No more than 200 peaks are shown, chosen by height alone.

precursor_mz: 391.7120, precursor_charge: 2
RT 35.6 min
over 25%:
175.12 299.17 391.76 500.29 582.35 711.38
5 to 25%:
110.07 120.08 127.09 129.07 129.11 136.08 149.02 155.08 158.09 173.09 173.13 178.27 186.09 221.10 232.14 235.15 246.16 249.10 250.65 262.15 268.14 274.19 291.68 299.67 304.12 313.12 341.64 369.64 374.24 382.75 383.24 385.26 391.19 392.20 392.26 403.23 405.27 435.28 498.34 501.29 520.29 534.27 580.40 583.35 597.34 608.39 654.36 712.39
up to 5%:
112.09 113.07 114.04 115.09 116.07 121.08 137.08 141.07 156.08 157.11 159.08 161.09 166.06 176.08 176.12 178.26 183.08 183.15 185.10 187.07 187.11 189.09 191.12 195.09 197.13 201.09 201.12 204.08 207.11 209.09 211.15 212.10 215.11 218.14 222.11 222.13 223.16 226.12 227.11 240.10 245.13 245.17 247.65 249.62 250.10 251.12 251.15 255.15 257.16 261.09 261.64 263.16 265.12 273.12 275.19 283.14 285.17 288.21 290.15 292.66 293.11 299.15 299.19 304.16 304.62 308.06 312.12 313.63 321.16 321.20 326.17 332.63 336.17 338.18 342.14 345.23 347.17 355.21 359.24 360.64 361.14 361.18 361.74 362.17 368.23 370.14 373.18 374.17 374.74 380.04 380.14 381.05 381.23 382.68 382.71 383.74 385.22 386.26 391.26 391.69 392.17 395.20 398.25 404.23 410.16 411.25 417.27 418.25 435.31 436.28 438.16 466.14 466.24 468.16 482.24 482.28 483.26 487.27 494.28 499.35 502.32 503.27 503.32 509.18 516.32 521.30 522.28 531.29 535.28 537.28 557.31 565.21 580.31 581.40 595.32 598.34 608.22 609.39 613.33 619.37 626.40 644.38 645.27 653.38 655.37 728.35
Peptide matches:
1. AGGPPLDR | very high
Modified residues: none | From protein: Hypothetical conserved protein (RHE_CH03207, Q2K5B4)
Assigned peaks: {"175.12": "y(1)", "290.15": "y(2)", "403.23": "y(3)", "500.29": "y(4)", "250.65": "y(4)²⁺", "597.34": "y(5)", "299.17": "y(5)²⁺", "654.36": "y(6)", "711.38": "y(7)", "129.07": "b(2)", "186.09": "b(3)", "283.14": "b(4)", "157.11": "y(1)-H2O", "273.12": "y(2)-NH3", "385.22": "y(3)-H2O", "482.28": "y(4)-H2O", "483.26": "y(4)-NH3", "580.31": "y(5)-NH3", "158.09": "a(3)", "255.15": "a(4)", "382.71": "p-H2O²⁺", "212.10": "int(GGP)", "326.17": "int(PLD)", "112.09": "Imm-R-NH3", "176.12": "y(1)+i", "251.15": "y(4)²⁺+i", "299.67": "y(5)²⁺+i", "404.23": "y(3)+i", "501.29": "y(4)+i", "598.34": "y(5)+i", "655.37": "y(6)+i", "712.39": "y(7)+i"}

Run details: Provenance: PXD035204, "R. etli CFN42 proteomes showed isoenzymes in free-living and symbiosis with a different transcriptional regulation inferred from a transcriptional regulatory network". The sample analysed here came from Rhizobium etli CFN 42. Sample conditions: strain: CFN42; material: bacteroids from root nodules; setting: symbiosis with Phaseolus vulgaris; time: 18 days post-inoculation. The enzyme used for digestion was trypsin. Fragmentation was carried out by HCD, with LTQ as the instrument.